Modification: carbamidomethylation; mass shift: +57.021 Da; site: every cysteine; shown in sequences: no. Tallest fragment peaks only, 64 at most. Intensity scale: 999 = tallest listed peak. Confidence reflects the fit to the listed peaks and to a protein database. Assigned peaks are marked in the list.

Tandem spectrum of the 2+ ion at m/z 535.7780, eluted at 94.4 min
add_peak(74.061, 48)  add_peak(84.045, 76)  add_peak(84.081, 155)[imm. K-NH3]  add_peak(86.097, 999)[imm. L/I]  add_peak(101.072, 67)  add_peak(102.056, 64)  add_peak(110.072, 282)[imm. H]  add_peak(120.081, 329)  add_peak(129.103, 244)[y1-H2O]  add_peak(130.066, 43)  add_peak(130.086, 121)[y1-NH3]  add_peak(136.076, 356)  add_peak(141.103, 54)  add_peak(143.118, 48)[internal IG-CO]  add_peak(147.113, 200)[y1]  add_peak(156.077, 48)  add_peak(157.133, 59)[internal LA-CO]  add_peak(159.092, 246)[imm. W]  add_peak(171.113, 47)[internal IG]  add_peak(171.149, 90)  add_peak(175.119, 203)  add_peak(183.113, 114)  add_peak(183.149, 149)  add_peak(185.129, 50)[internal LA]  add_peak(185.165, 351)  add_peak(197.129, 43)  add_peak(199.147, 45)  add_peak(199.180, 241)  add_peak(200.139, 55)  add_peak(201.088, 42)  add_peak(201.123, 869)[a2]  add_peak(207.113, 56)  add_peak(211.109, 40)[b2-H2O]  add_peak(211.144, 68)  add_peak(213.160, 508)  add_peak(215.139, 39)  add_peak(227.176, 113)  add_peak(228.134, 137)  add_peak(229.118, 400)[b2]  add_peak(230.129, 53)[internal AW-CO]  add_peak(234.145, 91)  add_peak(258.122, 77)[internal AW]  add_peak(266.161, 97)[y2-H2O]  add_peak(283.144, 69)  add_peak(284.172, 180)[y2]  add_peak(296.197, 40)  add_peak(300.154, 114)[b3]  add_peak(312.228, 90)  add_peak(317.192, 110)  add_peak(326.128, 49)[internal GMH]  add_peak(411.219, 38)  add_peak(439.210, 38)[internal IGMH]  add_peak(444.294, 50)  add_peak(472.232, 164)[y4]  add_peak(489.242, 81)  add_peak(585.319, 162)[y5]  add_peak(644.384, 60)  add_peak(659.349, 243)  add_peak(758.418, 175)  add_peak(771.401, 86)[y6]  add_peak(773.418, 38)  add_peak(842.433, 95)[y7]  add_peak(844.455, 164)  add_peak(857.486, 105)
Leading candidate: DLAWIGMHK [high]
Mods: none; Matched intensity: 51%; Cleavages seen: 6 of 8; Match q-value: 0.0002; Protein match: C-type lectin domain-containing protein (clec-50, Q9XUL7); Protein's organism: Caenorhabditis elegans; Measured neutral mass: 1069.541 Da; Residues whose order the peaks leave open: D1-L2, G6-M7

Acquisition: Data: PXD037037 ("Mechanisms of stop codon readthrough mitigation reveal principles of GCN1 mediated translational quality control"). The study's record names Caenorhabditis elegans and Homo sapiens. Protease for the digest: trypsin. Instrument: Q Exactive HF, HCD.